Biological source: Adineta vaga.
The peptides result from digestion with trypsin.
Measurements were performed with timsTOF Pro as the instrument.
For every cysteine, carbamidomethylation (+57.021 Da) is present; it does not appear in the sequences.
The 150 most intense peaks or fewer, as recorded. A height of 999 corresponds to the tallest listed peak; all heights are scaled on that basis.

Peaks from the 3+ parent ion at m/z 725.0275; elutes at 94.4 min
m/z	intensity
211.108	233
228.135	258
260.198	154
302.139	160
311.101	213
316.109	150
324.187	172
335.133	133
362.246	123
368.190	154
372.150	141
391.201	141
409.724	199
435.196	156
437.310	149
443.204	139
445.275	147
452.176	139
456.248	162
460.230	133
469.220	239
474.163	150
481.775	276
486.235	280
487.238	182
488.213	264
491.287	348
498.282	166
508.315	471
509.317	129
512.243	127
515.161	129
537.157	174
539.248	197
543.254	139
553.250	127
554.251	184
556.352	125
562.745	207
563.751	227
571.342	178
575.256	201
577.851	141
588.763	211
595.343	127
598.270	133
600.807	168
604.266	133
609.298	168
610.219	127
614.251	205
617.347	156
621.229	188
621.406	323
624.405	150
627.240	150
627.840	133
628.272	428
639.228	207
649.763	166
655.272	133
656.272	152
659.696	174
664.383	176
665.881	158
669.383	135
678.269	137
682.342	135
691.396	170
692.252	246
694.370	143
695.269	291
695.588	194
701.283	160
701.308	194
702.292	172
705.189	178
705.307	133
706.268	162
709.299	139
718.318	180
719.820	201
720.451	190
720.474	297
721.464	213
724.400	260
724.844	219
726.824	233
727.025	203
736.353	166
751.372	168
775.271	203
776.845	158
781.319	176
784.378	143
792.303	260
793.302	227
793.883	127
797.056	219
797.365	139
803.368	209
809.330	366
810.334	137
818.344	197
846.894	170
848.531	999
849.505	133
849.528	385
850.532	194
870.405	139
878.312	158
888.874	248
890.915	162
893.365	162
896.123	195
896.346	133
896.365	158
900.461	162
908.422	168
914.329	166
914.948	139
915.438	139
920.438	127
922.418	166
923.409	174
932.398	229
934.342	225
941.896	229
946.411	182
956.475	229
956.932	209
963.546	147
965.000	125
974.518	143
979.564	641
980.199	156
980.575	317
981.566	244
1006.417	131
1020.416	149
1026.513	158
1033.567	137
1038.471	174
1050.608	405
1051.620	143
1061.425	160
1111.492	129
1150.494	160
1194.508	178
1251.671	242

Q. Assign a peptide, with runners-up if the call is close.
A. NLGNSCYLNSAMQVLFTIK
Confidence in the match: very strong, 99%

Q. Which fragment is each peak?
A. b2-NH3 = 211.108, b2 = 228.135, y2 = 260.198, int(YLN) = 391.201, y8-NH3 2+ = 481.775, b5 = 486.235, b5 isotope = 487.238, y4-NH3 = 491.287, y4 = 508.315, y4 isotope = 509.317, y11-H2O 2+ = 617.347, y5 = 621.406, y6 = 720.474, b7-NH3 = 792.303, b7-NH3 isotope = 793.302, b7 = 809.330, b7 isotope = 810.334, y7 = 848.531, y7 isotope = 849.528, y7 2nd isotope = 850.532, b8 = 922.418, y8 = 979.564, y8 isotope = 980.575, y9-NH3 = 1033.567, y9 = 1050.608, y9 isotope = 1051.620, b11 = 1194.508, y11 = 1251.671

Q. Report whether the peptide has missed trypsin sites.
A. Missed sites: 0.